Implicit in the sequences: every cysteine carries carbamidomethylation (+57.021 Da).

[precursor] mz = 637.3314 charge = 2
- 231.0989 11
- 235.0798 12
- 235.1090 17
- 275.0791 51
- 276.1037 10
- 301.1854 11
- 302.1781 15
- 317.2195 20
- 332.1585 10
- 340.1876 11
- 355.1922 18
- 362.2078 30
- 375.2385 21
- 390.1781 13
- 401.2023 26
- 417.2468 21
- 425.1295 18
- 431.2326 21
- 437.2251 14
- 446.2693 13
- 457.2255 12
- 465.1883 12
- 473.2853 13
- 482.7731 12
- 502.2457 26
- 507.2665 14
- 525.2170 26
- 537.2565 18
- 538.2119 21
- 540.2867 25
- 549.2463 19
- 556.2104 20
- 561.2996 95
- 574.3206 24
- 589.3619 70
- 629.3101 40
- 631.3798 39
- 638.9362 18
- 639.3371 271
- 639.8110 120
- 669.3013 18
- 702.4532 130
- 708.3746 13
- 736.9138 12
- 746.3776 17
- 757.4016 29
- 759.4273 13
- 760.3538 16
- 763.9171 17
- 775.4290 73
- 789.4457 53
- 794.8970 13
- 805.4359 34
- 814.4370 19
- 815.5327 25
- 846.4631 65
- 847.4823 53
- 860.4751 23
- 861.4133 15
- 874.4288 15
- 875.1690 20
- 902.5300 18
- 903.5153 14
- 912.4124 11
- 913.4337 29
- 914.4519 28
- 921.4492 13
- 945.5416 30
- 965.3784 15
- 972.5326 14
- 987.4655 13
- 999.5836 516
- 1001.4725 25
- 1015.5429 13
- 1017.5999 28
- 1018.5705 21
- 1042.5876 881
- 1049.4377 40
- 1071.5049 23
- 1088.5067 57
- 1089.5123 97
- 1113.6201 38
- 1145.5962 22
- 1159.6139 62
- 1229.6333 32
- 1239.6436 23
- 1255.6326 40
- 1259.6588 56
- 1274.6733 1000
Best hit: NCPISAK[+86.0368]LER
Assignment confidence: about even, 40%
Could also be: something else, about even, 60%
Precursor neutral mass: 1272.648 Da
Ions assigned: y8 (999.5836), y9 (1159.6139), y6 (789.4457), b2 (275.0791), y4 (631.3798), y3 (417.2468), y7 (902.5300)

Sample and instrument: The sample was taken from Mus musculus. Proteolysis: trypsin. Instrument of acquisition: timsTOF Pro. Fragments with a clear isotope pattern were recalculated as singly charged ions.